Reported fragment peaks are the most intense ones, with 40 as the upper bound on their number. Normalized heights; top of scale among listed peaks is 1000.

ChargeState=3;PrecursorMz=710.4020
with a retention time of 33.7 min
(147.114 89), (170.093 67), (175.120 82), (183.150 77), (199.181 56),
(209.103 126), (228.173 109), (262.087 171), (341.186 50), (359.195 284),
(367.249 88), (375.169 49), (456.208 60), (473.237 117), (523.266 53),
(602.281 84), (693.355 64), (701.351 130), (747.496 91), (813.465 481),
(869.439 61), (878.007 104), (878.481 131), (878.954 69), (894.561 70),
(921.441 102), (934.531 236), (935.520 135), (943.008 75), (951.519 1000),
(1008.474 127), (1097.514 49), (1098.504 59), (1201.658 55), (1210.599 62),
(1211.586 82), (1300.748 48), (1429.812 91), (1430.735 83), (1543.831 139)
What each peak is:
mz,ion
951.519,y17 2+
359.195,y3
934.531,b17 2+
701.351,y6
1008.474,y9
473.237,y4
228.173,b2
921.441,y8
147.114,y1
367.249,PIR internal
602.281,y5
943.008,y17-NH3 2+
456.208,y4-NH3
341.186,y3-H2O
Suggested sequence: VKPIRPIGIFSGYVENPDK
Estimated probability: 99%
Also possible: -
PTMs: none
Molecular formula: C99H157N25O27
Monoisotopic mass: 2128.1681 Da
Intensity explained: 50%
Bonds covered: 9 of 18
Protein match: Acyl-coenzyme A synthetase ACSM2B, mitochondrial (ACSM2B, Q68CK6)
Position in protein: 414-432
Order not shown by the fragments: V1-K2, P3-F10, G12-Y13

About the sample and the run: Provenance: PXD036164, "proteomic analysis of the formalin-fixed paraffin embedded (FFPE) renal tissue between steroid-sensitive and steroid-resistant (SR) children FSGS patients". The sample comes from Homo sapiens. Sample details: material: kidney biopsy, formalin-fixed paraffin-embedded; clinical group: focal segmental glomerulosclerosis (children). The proteins were cleaved with trypsin. Tandem mass spectra were obtained on Q Exactive HF by means of HCD fragmentation.